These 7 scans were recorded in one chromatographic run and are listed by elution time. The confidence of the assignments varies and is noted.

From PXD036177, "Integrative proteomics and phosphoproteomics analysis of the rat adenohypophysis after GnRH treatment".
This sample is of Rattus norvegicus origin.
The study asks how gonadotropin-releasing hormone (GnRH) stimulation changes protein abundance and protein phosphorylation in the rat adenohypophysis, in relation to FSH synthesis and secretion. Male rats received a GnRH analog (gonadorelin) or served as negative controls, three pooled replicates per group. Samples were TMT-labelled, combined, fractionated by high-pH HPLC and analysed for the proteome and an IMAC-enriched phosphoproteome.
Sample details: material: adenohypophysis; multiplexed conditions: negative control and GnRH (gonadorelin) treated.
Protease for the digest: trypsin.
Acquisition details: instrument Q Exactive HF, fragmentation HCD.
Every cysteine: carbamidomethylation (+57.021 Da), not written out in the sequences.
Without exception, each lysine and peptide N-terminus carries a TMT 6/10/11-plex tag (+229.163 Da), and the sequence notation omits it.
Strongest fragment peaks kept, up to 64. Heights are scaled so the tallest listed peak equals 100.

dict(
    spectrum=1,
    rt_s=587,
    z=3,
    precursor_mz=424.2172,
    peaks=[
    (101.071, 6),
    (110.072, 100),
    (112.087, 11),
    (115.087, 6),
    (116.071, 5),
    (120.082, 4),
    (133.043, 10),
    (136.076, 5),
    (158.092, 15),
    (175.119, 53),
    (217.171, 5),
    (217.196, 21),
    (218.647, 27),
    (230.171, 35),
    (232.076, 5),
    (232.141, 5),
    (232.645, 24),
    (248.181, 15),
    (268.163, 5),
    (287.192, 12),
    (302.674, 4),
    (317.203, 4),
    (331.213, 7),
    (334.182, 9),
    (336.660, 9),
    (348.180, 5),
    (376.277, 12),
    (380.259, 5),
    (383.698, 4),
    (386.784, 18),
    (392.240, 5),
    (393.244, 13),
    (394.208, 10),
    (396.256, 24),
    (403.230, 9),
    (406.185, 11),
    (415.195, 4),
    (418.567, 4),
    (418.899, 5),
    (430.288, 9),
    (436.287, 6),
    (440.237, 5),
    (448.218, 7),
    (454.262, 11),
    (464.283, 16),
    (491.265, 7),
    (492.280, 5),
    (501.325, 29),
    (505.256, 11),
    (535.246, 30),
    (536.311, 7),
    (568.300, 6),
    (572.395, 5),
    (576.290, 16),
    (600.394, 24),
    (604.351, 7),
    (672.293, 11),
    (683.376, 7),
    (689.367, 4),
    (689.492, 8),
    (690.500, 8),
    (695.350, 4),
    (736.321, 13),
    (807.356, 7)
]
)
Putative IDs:
1. PHACAVCAR - almost certain
Peak annotations: 175.119 is y1; 406.185 is y3; 505.256 is y4; 576.290 is y5; 736.321 is y6; 807.356 is y7; 464.283 is b2; 232.645 is b2^2; 268.163 is b3^2; 695.350 is b4; 348.180 is b4^2; 383.698 is b5^2; 158.092 is y1-NH3; 436.287 is a2; 110.072 is imm. H; 112.087 is imm. R-NH3; 133.043 is imm. C(cam); 230.171 is whole tag

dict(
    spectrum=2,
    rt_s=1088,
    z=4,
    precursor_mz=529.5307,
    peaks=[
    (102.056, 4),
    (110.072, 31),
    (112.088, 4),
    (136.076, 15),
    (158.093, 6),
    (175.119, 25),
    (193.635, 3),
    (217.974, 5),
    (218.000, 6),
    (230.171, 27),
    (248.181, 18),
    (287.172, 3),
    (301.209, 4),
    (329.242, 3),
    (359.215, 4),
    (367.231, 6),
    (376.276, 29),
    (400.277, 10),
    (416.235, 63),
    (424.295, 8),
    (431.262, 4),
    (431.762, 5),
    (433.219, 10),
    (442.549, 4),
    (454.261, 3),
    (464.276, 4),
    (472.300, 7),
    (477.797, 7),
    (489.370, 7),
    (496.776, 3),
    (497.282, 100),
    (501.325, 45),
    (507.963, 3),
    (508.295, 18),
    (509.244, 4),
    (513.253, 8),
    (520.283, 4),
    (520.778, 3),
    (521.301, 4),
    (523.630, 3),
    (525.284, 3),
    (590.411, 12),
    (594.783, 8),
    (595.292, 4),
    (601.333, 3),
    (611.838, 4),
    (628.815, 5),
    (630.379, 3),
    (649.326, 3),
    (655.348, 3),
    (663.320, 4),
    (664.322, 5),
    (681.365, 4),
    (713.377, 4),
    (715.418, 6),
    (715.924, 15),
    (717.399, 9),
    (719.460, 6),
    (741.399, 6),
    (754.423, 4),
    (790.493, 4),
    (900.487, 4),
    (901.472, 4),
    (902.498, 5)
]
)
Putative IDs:
1. FSHGTHEYHAETIK - almost certain
Peak annotations: 376.276 is y1; 489.370 is y2; 590.411 is y3; 719.460 is y4; 790.493 is y5; 464.276 is b2; 601.333 is b3; 513.253 is b7^2; 594.783 is b8^2; 663.320 is b9^2; 442.549 is b9^3; 509.244 is b11^3; 741.399 is b5-H2O; 525.284 is parent-NH3^4; 102.056 is imm. E; 110.072 is imm. H; 136.076 is imm. Y; 230.171 is whole tag

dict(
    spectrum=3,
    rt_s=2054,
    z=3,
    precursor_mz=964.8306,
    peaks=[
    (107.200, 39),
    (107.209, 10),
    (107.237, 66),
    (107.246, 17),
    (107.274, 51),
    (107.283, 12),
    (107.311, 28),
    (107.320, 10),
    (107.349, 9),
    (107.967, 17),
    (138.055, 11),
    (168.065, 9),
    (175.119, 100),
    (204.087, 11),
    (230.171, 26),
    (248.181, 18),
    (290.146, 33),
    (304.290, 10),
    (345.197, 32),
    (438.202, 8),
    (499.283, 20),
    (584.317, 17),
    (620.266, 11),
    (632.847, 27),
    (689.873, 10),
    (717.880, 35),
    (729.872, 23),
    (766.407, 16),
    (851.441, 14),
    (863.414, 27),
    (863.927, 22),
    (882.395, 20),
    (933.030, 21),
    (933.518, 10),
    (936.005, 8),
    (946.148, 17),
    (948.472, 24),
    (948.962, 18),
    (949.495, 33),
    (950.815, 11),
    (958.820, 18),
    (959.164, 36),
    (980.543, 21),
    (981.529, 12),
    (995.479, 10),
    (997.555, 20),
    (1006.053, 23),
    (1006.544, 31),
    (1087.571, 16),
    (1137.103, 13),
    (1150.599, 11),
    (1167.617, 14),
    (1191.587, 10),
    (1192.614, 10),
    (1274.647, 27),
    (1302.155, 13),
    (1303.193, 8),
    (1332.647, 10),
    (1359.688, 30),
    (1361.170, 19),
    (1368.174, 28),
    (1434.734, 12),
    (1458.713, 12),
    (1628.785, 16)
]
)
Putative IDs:
1. DGVGRP(ox)GLP(ox)GPP(ox)GPP(ox)GPVIYVSNEDR - more likely than not
Peak annotations: 175.119 is y1; 290.146 is y2; 620.266 is y5; 882.395 is y7; 995.479 is y8; 1191.587 is y10; 1458.713 is y13; 729.872 is y13^2; 1628.785 is y15; 863.414 is y16^2; 948.472 is y18^2; 1274.647 is y25^2; 345.197 is b1; 997.555 is b8; 499.283 is b8^2; 1167.617 is b10; 584.317 is b10^2; 632.847 is b11^2; 1434.734 is b13; 717.880 is b13^2; 766.407 is b14^2; 851.441 is b16^2; 949.495 is b18^2; 1006.053 is b19^2; 1087.571 is b20^2; 1137.103 is b21^2; 1302.155 is b24^2; 1359.688 is b25^2; 980.543 is b8-NH3; 1150.599 is b10-NH3; 958.820 is parent-H2O^3; 959.164 is parent-NH3^3; 230.171 is whole tag

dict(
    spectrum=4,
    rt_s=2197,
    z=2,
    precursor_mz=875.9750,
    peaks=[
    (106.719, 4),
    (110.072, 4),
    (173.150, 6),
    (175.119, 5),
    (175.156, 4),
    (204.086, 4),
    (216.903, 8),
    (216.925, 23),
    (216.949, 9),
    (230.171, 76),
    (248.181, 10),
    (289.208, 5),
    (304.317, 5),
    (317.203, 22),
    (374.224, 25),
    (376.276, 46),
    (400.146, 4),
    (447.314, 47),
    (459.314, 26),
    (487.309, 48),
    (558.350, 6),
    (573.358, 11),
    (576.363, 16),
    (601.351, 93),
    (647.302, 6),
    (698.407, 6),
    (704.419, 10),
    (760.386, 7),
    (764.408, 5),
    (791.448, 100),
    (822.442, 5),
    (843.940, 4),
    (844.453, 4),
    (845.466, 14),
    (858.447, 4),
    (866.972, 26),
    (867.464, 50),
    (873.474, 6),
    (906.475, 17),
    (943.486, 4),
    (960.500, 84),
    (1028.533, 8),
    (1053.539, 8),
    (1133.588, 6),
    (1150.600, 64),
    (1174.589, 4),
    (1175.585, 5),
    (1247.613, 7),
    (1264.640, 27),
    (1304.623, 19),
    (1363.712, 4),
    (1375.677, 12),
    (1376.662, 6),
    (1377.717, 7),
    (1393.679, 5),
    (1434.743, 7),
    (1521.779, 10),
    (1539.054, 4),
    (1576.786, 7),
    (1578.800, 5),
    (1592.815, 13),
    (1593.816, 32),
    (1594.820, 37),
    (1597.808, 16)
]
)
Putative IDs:
1. SGINPFDSQEAK - almost certain
Peak annotations: 376.276 is y1; 447.314 is y2; 576.363 is y3; 704.419 is y4; 791.448 is y5; 906.475 is y6; 1053.539 is y7; 1150.600 is y8; 1264.640 is y9; 1377.717 is y10; 1434.743 is y11; 317.203 is b1; 374.224 is b2; 487.309 is b3; 601.351 is b4; 698.407 is b5; 845.466 is b6; 960.500 is b7; 1175.585 is b9; 1304.623 is b10; 1375.677 is b11; 558.350 is y3-H2O; 1247.613 is y9-NH3; 289.208 is a1; 459.314 is a3; 573.358 is a4; 866.972 is parent-H2O^2; 867.464 is parent-NH3^2; 230.171 is whole tag

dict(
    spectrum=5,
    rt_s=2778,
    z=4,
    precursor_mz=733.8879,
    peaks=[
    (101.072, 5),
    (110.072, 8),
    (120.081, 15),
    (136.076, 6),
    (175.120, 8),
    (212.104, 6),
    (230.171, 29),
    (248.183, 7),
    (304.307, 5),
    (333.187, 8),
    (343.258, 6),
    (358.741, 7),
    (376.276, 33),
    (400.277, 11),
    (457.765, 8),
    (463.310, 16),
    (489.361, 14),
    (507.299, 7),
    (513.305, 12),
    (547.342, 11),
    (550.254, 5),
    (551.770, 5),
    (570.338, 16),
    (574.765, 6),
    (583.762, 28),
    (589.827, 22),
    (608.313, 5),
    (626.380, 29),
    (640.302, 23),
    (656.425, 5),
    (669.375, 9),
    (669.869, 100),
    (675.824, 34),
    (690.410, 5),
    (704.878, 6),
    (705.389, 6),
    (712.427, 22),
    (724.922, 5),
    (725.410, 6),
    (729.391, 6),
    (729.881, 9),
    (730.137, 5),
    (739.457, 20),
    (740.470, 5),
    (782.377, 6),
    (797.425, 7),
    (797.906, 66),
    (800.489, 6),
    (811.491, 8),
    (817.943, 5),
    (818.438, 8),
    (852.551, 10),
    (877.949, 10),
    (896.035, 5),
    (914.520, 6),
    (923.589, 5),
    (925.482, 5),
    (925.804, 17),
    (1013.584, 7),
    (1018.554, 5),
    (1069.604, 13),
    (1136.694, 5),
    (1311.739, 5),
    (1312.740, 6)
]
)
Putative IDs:
1. EKPSYDTEADPSEGLMNVLK, carrying a sodium ion in place of a proton (+21.982 Da) at an undetermined site - about even
Peak annotations: 376.276 is y1; 489.361 is y2; 669.869 is y10^2; 877.949 is y14^2; 358.741 is b2^2; 589.827 is b6^2; 704.878 is b8^2; 797.906 is b10^2; 729.391 is parent-H2O^4; 136.076 is imm. Y; 230.171 is whole tag

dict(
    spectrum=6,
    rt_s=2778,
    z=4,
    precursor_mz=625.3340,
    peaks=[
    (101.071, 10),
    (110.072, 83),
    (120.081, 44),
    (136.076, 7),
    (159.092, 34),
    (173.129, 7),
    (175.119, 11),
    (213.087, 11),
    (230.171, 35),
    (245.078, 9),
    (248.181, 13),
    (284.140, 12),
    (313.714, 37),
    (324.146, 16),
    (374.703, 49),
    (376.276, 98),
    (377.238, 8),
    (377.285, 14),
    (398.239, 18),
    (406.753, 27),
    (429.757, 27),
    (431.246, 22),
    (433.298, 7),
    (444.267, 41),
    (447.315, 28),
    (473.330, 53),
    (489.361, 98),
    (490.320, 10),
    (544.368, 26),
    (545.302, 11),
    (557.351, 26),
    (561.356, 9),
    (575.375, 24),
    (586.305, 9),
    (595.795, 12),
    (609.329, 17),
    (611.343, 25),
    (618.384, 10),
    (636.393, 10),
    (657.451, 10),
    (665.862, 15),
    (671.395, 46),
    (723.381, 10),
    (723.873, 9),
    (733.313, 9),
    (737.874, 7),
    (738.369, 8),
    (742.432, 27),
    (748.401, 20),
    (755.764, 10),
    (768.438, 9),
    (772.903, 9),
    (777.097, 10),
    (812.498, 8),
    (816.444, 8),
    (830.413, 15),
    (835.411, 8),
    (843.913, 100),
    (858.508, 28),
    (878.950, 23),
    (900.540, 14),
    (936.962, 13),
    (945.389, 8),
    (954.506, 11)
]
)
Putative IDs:
1. VDINAPDVDVQGPDWHLK and a sodium ion in place of a proton (+21.982 Da), position not fixed by the fragments - highly likely
Peak annotations: 376.276 is y1; 489.361 is y2; 313.714 is y3^2; 812.498 is y4; 406.753 is y4^2; 723.381 is y10^2; 772.903 is y11^2; 830.413 is y12^2; 878.950 is y13^2; 586.305 is y13^3; 444.267 is b2; 557.351 is b3; 671.395 is b4; 742.432 is b5; 954.506 is b7; 398.239 is y4-NH3^2; 213.087 is int PD; 324.146 is int WH; 101.071 is imm. Q; 110.072 is imm. H; 159.092 is imm. W; 230.171 is whole tag

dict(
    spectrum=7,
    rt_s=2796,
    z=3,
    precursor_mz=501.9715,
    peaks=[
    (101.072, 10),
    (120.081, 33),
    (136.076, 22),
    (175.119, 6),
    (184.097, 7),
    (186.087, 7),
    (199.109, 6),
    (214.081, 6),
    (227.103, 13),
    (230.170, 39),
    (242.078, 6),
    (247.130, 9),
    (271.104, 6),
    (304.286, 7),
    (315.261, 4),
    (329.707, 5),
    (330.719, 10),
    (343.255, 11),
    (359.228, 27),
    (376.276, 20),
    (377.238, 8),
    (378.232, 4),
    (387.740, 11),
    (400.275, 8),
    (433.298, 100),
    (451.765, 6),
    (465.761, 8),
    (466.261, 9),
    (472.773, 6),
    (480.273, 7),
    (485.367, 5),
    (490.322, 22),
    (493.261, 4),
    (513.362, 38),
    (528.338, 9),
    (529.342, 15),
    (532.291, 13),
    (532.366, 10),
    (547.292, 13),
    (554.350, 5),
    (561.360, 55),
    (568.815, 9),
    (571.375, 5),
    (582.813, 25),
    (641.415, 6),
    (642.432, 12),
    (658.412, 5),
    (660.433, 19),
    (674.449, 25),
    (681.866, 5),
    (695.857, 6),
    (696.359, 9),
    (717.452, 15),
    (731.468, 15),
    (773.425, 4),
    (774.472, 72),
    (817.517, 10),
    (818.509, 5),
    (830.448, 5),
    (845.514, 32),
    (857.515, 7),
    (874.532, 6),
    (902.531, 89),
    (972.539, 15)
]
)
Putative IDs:
1. FLALGDS(-h2o)GVGK - about even
2. FLALGD(-h2o)SGVGK - less likely
Localization is not certain.
Peak annotations (best match): 376.276 is y1; 433.298 is y2; 532.366 is y3; 658.412 is y5; 329.707 is y5^2; 773.425 is y6; 830.448 is y7; 377.238 is b1; 490.322 is b2; 561.360 is b3; 674.449 is b4; 731.468 is b5; 972.539 is b8; 571.375 is y4-H2O; 242.078 is int GDS(-h2o); 120.081 is imm. F; 230.170 is whole tag